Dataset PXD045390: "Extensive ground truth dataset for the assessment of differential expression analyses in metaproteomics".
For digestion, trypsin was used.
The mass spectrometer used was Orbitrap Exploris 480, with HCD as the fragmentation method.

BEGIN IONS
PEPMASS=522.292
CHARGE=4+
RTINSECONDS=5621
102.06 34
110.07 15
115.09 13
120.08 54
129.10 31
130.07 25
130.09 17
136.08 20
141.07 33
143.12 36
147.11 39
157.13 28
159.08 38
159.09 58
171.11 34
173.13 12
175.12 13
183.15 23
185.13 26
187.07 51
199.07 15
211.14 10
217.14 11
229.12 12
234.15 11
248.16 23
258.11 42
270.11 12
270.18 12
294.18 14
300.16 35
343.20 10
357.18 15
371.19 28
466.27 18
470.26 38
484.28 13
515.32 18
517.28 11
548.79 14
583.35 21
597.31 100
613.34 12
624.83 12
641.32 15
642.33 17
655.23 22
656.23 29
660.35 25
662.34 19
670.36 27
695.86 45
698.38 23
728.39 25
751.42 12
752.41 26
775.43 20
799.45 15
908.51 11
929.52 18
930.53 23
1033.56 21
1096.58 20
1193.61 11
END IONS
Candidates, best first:
#1 VALDAILAASQPHHFPAVTK - 99%
Theoretical neutral mass: 2085.1371 Da; Share of listed intensity explained: 36%; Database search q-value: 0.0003; Residues whose order the peaks leave open: V1-A2, L3-A5, S10-Q11, P12-H13, H14-F15, P16-V18
Labelled peaks: 110.07 [immonium H] | 120.08 [immonium F] | 129.10 [y1-H2O] | 130.09 [y1-NH3] | 143.12 [a2] | 147.11 [y1] | 171.11 [b2] | 248.16 [y2] | 300.16 [internal ALD] | 343.20 [internal LAAS] | 371.19 [internal ALDA] | 470.26 [b5] | 515.32 [y5] | 517.28 [y9++] | 583.35 [b6] | 624.83 [y11++] | 660.35 [y12++] | 695.86 [y13++] | 752.41 [y14++] | 799.45 [y7] | 1033.56 [y9]